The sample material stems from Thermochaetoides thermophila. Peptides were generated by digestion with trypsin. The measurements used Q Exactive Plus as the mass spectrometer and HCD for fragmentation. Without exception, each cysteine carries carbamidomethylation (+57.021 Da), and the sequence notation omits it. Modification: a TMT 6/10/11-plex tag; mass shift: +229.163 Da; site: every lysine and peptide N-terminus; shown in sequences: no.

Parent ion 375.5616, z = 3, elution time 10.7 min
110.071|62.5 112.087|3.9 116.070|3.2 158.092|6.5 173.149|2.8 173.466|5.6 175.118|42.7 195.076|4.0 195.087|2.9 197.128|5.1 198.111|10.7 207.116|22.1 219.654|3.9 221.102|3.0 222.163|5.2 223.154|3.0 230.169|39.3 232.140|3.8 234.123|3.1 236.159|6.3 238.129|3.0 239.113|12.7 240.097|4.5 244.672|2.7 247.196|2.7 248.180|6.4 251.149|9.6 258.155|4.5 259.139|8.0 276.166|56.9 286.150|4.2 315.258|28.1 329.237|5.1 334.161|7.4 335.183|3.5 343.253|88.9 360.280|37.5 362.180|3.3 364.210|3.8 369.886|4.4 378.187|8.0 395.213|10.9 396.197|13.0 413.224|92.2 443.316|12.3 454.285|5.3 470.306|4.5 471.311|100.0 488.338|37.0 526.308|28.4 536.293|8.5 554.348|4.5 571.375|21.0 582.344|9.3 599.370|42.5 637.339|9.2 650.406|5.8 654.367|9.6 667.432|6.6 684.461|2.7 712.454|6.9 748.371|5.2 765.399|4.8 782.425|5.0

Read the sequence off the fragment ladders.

With a charge of 3+, the precursor at m/z 375.5616 amounts to 1123.663 Da as a neutral molecule.

y series, C-terminal residue first, counted from water plus a proton (19.018):
y1 175.118: +156.100 = R
y2 276.166: +101.048 = T
y3 413.224: +137.058 = H
y4 526.308: +113.084 = L/I
y5 654.367: +128.059 = Q
y6 782.425: +128.058 = Q
End of the y ladder to MH+: 342.25 = L/I with the terminal +229.16

b ions, from the N-terminus, starting at a proton (1.007):
b1 343.253: +342.246 = L/I with the terminal +229.16
b2 471.311: +128.058 = Q
b3 599.370: +128.059 = Q
b4 712.454: +113.084 = L/I
From the final b ion to the full peptide (MH+, water subtracted): 394.21 = residues left unassigned

We match the spectrum to LQQLHTR, calculated mass 1123.666 Da. The masses do not tell L from I, so that choice is not read from the ladders.

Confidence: 0.99
Ions assigned:
m/z 110.071: imm(H)
m/z 112.087: imm(R-17)
m/z 158.092: y1-17
m/z 175.118: y1
m/z 198.111: y3-18(2+)
m/z 207.116: y3(2+)
m/z 221.102: int. HT-18
m/z 223.154: int. LH-28
m/z 230.169: whole tag
m/z 239.113: int. HT
m/z 251.149: int. LH
m/z 258.155: y2-18
m/z 259.139: y2-17
m/z 276.166: y2
m/z 315.258: a1
m/z 343.253: b1
m/z 369.886: p-17(3+)
m/z 395.213: y3-18
m/z 396.197: y3-17
m/z 413.224: y3
m/z 443.316: a2
m/z 454.285: b2-17
m/z 471.311: b2
m/z 526.308: y4
m/z 571.375: a3
m/z 582.344: b3-17
m/z 599.370: b3
m/z 637.339: y5-17
m/z 654.367: y5
m/z 684.461: a4
m/z 712.454: b4
m/z 765.399: y6-17
m/z 782.425: y6